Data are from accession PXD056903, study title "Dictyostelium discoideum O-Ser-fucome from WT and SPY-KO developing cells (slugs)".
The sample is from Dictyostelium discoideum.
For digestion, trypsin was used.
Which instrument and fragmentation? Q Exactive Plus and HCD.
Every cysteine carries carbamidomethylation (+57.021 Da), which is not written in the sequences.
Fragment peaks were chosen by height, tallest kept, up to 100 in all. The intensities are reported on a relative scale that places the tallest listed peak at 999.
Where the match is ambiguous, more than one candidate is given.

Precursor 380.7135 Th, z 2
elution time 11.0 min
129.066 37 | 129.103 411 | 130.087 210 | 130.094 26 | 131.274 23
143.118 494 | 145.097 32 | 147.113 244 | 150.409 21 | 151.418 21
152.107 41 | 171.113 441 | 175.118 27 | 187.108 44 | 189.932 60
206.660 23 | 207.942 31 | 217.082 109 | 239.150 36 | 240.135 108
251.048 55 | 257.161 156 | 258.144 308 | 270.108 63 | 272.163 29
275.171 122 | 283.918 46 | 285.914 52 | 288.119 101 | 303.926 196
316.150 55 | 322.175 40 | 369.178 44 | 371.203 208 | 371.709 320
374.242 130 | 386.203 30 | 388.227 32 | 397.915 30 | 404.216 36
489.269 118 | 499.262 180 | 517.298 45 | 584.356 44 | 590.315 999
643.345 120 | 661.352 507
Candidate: VATDVQK, probability 99%
Molecular formula: C32H57N9O12
Calculated monoisotopic mass: 759.4127 Da
Taxon: Dictyostelium discoideum
Precursor neutral mass: 759.412 Da
Stretches of unproven order: none
Assignments:
m/z 129.103: y1-H2O+
m/z 130.087: y1-NH3+
m/z 143.118: a2+
m/z 147.113: y1+
m/z 171.113: b2+
m/z 217.082: int TD
m/z 257.161: y2-H2O+
m/z 258.144: y2-NH3+
m/z 270.108: int ATD-H2O
m/z 272.163: b3+
m/z 275.171: y2+
m/z 288.119: int ATD
m/z 316.150: int TDV
m/z 322.175: y6-H2O++
m/z 369.178: b4-H2O+
m/z 371.709: prec-H2O++
m/z 374.242: y3+
m/z 489.269: y4+
m/z 590.315: y5+
m/z 643.345: y6-H2O+
m/z 661.352: y6+